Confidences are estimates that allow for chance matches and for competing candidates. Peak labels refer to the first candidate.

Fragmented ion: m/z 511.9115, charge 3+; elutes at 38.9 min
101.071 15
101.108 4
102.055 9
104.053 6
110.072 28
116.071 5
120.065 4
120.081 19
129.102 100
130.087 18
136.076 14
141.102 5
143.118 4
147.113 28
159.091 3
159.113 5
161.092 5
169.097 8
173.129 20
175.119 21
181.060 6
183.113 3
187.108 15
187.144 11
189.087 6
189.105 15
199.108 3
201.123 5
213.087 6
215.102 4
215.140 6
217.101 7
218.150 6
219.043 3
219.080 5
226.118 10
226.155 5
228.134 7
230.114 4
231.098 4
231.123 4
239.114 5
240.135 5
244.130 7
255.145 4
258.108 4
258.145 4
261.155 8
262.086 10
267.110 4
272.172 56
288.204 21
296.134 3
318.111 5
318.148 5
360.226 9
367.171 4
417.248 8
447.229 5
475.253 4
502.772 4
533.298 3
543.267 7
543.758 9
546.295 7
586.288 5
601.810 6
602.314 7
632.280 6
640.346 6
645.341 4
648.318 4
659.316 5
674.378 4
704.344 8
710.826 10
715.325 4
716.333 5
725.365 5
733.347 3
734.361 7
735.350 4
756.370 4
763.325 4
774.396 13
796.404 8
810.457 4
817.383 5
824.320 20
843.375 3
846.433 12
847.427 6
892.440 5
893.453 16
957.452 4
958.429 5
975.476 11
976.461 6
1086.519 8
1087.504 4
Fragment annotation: 101.07 imm(Q); 101.11 imm(K); 102.06 imm(E); 129.10 y1-H2O; 130.09 y1-NH3; 147.11 y1; 189.11 a2; 217.10 b2; 244.13 y2-NH3; 261.16 y2; 318.11 internal-CDV; 360.23 y3; 475.25 y4; 543.27 y10-H2O^2+; 543.76 y10-NH3^2+; 546.30 y5; 601.81 y11^2+; 602.31 y11^2+ isotope; 659.32 y12^2+; 674.38 y6; 710.83 y13^2+; 846.43 y8; 957.45 y9-H2O; 975.48 y9; 1086.52 y10-NH3
Hits:
* ICDVQEGDKADVNK, probability 0.99
Modifications: none; Formula: C62H104N18O25S; Theoretical neutral mass: 1532.7141 Da; Share of listed intensity explained: 36%; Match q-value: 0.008; Protein match: Aldehyde dehydrogenase (DPMN_143499, A0A9D4GH85); Residues: 44-57; Neutral mass: 1532.713 Da; Residues the ladder does not order: V4-Q5, G7-D8

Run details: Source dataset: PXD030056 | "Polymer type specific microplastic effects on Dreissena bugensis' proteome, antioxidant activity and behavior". Organism(s): Dreissena rostriformis bugensis. Experimental condition: material: digestive gland. The peptides come from proteins digested with trypsin. The instrument in this experiment was Q Exactive HF-X.